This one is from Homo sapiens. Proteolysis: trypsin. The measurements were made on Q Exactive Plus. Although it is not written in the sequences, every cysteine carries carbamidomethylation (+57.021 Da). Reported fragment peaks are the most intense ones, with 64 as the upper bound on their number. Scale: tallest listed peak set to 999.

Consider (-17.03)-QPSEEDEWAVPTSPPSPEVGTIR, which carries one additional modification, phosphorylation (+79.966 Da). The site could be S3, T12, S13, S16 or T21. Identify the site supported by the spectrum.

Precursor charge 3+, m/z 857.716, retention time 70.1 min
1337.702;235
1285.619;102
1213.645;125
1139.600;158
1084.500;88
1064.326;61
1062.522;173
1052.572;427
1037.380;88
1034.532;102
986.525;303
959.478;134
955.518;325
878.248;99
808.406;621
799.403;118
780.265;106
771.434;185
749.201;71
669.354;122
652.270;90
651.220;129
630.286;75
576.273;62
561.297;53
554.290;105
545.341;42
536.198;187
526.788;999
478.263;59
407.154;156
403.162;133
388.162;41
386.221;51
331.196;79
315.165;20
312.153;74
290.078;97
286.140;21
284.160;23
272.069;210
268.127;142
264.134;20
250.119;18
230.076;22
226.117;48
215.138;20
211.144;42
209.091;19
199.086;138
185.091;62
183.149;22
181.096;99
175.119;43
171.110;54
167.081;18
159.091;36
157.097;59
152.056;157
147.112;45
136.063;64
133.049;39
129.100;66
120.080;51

S3, not T12, is consistent with y13++ at 669.354, b7 at 878.248 and y13 at 1337.702. The fragment evidence, y13++ at 669.354, y11 at 1139.600 and y13 at 1337.702, agrees with S3 but not with S13. On the basis of y10++ at 526.788, y9 at 955.518 and y10 at 1052.572, the site that fits is S3, not S16. It sits on S3: (-17.03)-QPS(+79.97)EEDEWAVPTSPPSPEVGTIR.

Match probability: 99%
Peak labels:
  526.788 y10++
  1052.572 y10
  955.518 y9
  1337.702 y13
  536.198 b5-H3PO4
  771.434 y7
  1139.600 y11
  407.154 b4-H3PO4
  268.127 internal PTS-H2O
  651.220 b6-H3PO4
  669.354 y13++
  780.265 b7-H3PO4
  181.096 a2
  878.248 b7
  1037.380 b9-H3PO4
  749.201 b6
  129.100 internal VG-CO
  185.091 internal SP
  1064.326 b8
  157.097 internal VG
  478.263 y9++
  171.110 internal AV
  561.297 y11-H2O++
  386.221 y7++
  175.119 y1
  545.341 y5
  159.091 W immonium
  286.140 internal PTS
  215.138 internal TI
  209.091 b2
  167.081 internal SP-H2O